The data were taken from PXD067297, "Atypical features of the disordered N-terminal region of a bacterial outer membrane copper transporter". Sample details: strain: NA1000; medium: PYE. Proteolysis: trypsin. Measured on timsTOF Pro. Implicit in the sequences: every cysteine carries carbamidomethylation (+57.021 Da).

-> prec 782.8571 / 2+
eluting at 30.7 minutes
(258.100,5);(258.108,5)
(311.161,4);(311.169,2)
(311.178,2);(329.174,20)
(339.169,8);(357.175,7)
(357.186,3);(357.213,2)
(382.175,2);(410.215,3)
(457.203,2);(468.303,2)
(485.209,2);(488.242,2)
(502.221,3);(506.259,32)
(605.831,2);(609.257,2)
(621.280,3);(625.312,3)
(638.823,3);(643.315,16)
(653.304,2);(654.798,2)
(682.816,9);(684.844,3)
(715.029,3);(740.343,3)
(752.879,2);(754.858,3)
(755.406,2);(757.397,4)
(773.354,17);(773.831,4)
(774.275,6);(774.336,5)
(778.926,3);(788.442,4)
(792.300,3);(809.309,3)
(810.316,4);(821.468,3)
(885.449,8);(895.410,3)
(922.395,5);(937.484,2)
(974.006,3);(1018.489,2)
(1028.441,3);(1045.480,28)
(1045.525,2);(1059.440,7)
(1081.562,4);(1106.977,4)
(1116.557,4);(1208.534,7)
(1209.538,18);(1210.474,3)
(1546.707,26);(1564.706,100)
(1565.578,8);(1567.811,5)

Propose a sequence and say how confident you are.
- EAGVYCEIHPFDK (0.99)

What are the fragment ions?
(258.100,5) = unknown;(258.108,5) = b3
(311.161,4) = unknown;(311.169,2) = unknown
(311.178,2) = unknown;(329.174,20) = unknown
(339.169,8) = b4-H2O;(357.175,7) = b4
(357.186,3) = unknown;(357.213,2) = unknown
(382.175,2) = unknown;(410.215,3) = unknown
(457.203,2) = unknown;(468.303,2) = unknown
(485.209,2) = unknown;(488.242,2) = unknown
(502.221,3) = b5-H2O;(506.259,32) = y4
(605.831,2) = unknown;(609.257,2) = unknown
(621.280,3) = unknown;(625.312,3) = y5-H2O
(638.823,3) = unknown;(643.315,16) = y5
(653.304,2) = unknown;(654.798,2) = unknown
(682.816,9) = y11++;(684.844,3) = unknown
(715.029,3) = unknown;(740.343,3) = unknown
(752.879,2) = unknown;(754.858,3) = unknown
(755.406,2) = unknown;(757.397,4) = unknown
(773.354,17) = unknown;(773.831,4) = unknown
(774.275,6) = unknown;(774.336,5) = p-NH3++
(778.926,3) = unknown;(788.442,4) = unknown
(792.300,3) = unknown;(809.309,3) = b7
(810.316,4) = unknown;(821.468,3) = unknown
(885.449,8) = y7;(895.410,3) = unknown
(922.395,5) = b8;(937.484,2) = unknown
(974.006,3) = unknown;(1018.489,2) = unknown
(1028.441,3) = y8-NH3;(1045.480,28) = y8
(1045.525,2) = unknown;(1059.440,7) = b9
(1081.562,4) = unknown;(1106.977,4) = unknown
(1116.557,4) = unknown;(1208.534,7) = y9
(1209.538,18) = unknown;(1210.474,3) = unknown
(1546.707,26) = unknown;(1564.706,100) = p
(1565.578,8) = unknown;(1567.811,5) = unknown

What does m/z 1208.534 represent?
The signal at m/z 1208.534 is annotated y9: the last 9 residues (YCEIHPFDK), charge 1+.

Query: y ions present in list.
y4, y5, y7, y8, y9 and y11.